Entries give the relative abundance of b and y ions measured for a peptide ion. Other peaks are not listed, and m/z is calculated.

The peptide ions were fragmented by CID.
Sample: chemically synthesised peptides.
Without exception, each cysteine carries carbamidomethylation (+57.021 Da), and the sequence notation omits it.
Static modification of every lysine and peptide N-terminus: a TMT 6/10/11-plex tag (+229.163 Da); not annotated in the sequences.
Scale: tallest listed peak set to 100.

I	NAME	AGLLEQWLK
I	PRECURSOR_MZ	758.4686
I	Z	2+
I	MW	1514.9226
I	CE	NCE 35
M/Z	Relative intensity	label
301.207	24	b1
358.229	17	b2
376.276	100	y1
471.313	42	b3
489.360	61	y2
523.316	3	y6++
579.858	1	y7++
584.397	32	b4
675.439	45	y3
713.440	52	b5
803.498	33	y4
841.498	50	b6
932.540	38	y5
1027.577	51	b7
1045.624	34	y6
1140.661	50	b8
1158.708	13	y7
1215.730	27	y8
$$$$

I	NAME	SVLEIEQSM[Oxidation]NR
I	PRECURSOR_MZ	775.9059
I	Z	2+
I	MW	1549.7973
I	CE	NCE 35
M/Z	Relative intensity	label
416.271	25	b2
529.355	25	b3
617.808	50	y10++
651.288	50	y5
658.397	100	b4
893.415	25	y7
900.524	75	b6
$$$$

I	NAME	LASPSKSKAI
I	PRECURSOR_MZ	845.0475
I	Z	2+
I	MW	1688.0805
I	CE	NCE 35
M/Z	Relative intensity	label
343.254	35	b1
414.291	40	b2
501.323	46	b3
502.847	3	y5++
521.837	2	b6++
546.363	5	y6++
560.397	11	y3
565.353	2	b7++
594.889	47	y7++
598.376	4	b4
638.405	42	y8++
647.429	21	y4
673.924	45	y9++
685.408	11	b5
743.982	98	b8++
779.500	79	b9++
1004.687	6	y5
1042.666	15	b6
1091.719	8	y6
1129.698	6	b7
1188.772	100	y7
1275.804	49	y8
1346.841	48	y9
$$$$

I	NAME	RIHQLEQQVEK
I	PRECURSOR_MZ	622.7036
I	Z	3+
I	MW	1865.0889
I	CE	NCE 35
M/Z	Relative intensity	label
188.642	1	y1++
253.163	1	y2++
302.697	1	y3++
318.711	10	b3++
376.276	37	y1
382.740	26	b4++
386.271	11	b1
430.756	11	y5++
439.282	19	b5++
495.277	13	y6++
499.355	8	b2
503.803	100	b6++
505.318	88	y2
551.819	4	y7++
567.833	79	b7++
604.387	73	y3
631.862	81	b8++
636.414	10	b3
681.396	50	b9++
684.378	14	y9++
732.445	25	y4
740.920	3	y10++
745.917	40	b10++
764.473	7	b4
860.504	25	y5
877.557	8	b5
989.547	13	y6
1006.600	13	b6
1102.631	7	y7
1134.658	4	b7
1230.689	2	y8
1262.717	1	b8
$$$$

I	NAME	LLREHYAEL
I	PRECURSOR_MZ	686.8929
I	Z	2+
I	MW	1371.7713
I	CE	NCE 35
M/Z	Relative intensity	label
316.656	1	y5++
343.254	31	b1
371.245	3	b4++
439.774	23	b5++
456.338	6	b2
459.227	1	y7++
495.245	2	y4
515.769	2	y8++
521.306	51	b6++
556.824	75	b7++
612.439	24	b3
621.346	100	b8++
632.304	8	y5
741.482	11	b4
761.346	2	y6
878.541	10	b5
917.448	6	y7
1030.532	11	y8
1041.604	2	b6
1112.641	3	b7
$$$$